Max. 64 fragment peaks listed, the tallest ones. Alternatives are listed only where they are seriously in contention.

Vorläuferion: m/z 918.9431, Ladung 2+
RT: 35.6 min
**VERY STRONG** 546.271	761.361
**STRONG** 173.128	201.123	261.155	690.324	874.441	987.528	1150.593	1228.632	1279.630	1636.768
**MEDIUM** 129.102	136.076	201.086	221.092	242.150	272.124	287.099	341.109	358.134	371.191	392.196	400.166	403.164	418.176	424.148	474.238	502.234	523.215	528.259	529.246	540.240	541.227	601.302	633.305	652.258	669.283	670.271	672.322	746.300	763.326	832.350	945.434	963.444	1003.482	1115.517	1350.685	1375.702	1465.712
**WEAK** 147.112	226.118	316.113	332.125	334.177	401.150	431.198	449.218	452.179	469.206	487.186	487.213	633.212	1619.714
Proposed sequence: TVGNDAEYLIAGSPGMNK
Confidence in the match: 0.99
Precursor mass error: -0.4 ppm
Cleavages seen: 15 of 17
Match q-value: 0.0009
Protein match: Oxidoreductase NAD-binding domain protein (HMP0721_1770, E6MID5)
Protein's organism: Pseudoramibacter alactolyticus
Residues whose order the peaks leave open: T1-V2, G3-N4
What each peak is: y5 = 546.271 | y8 = 761.361 | a2 = 173.128 | y9 = 874.441 | y7 = 690.324 | y10 = 987.528 | y11 = 1150.593 | y12 = 1279.630 | b2 = 201.123 | y2 = 261.155 | y16 = 1636.768 | y6 = 633.305 | y5-17 = 529.246 | y13 = 1350.685 | GND internal = 287.099 | b7-18 = 669.283 | b8-18 = 832.350 | b6-17 = 541.227 | y1-18 = 129.102 | y7-18 = 672.322 | PGMN internal = 400.166 | b7-17 = 670.271 | b9-18 = 945.434 | IAG internal = 242.150 | AE internal = 201.086 | y14 = 1465.712 | y3 = 392.196 | GNDA internal = 358.134 | b6-18 = 540.240 | Y immonium = 136.076 | b9 = 963.444 | b5 = 487.213 | b5-18 = 469.206 | DAE internal = 316.113 | y4 = 449.218 | y1 = 147.112

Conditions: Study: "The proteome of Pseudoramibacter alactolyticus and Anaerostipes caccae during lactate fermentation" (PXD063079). Species in the dataset: Anaerostipes caccae and Pseudoramibacter alactolyticus. Sample conditions: material: cells; time: mid-exponential phase. The digesting enzyme was trypsin. Acquisition: HCD on Q Exactive.